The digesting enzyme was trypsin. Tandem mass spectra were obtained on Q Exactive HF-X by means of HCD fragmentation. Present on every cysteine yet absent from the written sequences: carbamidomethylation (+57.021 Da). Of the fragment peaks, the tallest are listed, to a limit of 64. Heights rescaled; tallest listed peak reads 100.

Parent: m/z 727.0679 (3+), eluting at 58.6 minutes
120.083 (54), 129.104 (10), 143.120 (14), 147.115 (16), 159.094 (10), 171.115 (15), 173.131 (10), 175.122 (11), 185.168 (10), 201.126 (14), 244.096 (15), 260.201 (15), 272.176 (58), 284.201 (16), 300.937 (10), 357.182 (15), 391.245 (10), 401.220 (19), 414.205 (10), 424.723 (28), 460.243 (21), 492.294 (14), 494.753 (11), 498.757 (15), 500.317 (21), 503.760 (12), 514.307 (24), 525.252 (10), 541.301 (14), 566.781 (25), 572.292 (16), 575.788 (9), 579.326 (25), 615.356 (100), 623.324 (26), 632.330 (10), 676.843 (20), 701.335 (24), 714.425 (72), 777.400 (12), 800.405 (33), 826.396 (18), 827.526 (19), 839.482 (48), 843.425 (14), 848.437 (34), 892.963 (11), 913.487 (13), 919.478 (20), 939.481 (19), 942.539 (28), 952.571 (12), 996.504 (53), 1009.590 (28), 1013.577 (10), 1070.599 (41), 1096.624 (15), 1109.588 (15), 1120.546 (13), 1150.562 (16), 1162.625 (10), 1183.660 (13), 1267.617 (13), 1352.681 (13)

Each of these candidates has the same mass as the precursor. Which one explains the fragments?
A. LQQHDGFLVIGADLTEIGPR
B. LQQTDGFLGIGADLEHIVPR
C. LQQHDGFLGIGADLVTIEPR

C fits best. Totals of matched b and y ions: 4 for A, 3 for B and 16 for C.

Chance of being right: 99%
Fragment annotation: 615.36 y5, 714.43 y6, 272.18 y2, 120.08 imm F, 996.50 b9, 1070.60 y10, 942.54 y8, 514.31 y4, 676.84 b13^2+, 401.22 y3, 939.48 b8, 826.40 b7, 284.20 int(LGI), 498.76 b9^2+, 171.12 int(LG), 1109.59 b10, 244.10 int(GAD), 357.18 int(IGAD), 201.13 int(VT), 143.12 int(LG-28), 1352.68 b13, 175.12 y1, 1013.58 y9, 173.13 int(VT-28)